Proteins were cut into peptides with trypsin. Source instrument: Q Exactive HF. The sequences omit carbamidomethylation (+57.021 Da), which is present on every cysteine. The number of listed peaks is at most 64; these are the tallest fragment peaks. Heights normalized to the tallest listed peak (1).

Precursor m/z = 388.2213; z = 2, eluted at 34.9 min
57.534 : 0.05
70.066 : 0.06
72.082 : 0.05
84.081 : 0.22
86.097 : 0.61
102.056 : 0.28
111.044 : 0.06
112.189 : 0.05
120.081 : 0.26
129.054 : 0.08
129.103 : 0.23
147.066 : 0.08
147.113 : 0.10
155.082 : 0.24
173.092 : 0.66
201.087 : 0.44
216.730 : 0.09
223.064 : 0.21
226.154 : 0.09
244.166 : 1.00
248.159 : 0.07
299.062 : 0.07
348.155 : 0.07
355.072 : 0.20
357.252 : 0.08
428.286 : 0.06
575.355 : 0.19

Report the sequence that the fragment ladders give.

The precursor ion at m/z 388.2213 carries charge 2+, so its neutral mass is 774.428 Da.

y series, C-terminal end first, starting from the mass of water plus a proton (19.018):
y1 147.113: +128.095 = K
y2 244.166: +97.053 = P
y3 357.252: +113.086 = L/I
y4 428.286: +71.034 = A
y5 575.355: +147.069 = F
Between the last y ion and the whole peptide (MH+): 200.08 = a gap, perhaps A + E

b fragments, read from the N-terminus, starting with one proton (1.007):
b2 201.087: +200.080 = a gap, perhaps A + E
b3 348.155: +147.068 = F

Reading, N- to C-terminus: [gap 200.080]FALPK (unresolved stretches are given as masses). L = Leu or Ile.

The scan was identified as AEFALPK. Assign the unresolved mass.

The gap of 200.080 is AE, calculated 200.080.
Peptide mass: 774.428 Da (calculated).

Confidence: 0.99
Peak labels: [(70.066, "imm P"), (84.081, "imm K-17"), (86.097, "imm L/I"), (102.056, "imm E"), (120.081, "imm F"), (129.103, "y1-18"), (147.113, "y1"), (173.092, "a2"), (201.087, "b2"), (226.154, "y2-18"), (244.166, "y2"), (348.155, "b3"), (357.252, "y3"), (428.286, "y4"), (575.355, "y5")]